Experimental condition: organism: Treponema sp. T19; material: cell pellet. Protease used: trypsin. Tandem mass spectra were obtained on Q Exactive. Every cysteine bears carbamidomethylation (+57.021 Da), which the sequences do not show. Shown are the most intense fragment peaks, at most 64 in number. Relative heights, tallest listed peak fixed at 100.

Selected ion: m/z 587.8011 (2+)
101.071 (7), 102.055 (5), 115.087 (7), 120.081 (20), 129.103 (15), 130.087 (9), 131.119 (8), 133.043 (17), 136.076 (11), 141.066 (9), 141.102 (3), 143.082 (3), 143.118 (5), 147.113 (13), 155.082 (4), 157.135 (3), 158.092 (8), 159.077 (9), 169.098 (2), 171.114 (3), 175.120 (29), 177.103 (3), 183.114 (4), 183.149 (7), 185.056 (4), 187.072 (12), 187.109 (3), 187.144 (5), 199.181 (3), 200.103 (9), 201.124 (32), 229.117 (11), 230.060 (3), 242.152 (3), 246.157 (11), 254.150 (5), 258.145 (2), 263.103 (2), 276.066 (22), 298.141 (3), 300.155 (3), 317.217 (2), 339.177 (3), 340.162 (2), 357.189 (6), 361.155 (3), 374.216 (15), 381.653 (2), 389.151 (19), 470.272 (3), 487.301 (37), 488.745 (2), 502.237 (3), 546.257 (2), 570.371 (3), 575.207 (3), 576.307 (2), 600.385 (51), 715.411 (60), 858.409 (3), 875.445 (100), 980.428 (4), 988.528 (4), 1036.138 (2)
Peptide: ADICDILQAR
Estimated confidence: firm, 99%
Alternative assignments: none found
PTMs: only the fixed ones
Formula: C48H83N15O17S
Monoisotopic mass: 1173.5812 Da
Mass error: +5.5 ppm
Share of listed intensity explained: 71%
From protein: Cell division protein FtsA (ftsA, A0AA87NKH5)
Residues: 291-300
Order not fixed by the main ion series: A1-D2
Peaks accounted for:
101.071	Imm-Q
133.043	Imm-C(cam)
158.092	y1-NH3+
159.077	a2+
175.120	y1+
187.072	b2+
200.103	int(QA)
201.124	int(DI-CO)
229.117	int(DI)
242.152	int(LQ)
246.157	y2+
276.066	int(CD)
300.155	b3+
357.189	y3-NH3+
374.216	y3+
389.151	int(DIC)
470.272	y4-NH3+
487.301	y4+
502.237	int(ICDI)
600.385	y5+
715.411	y6+
858.409	y7-NH3+
875.445	y7+
988.528	y8+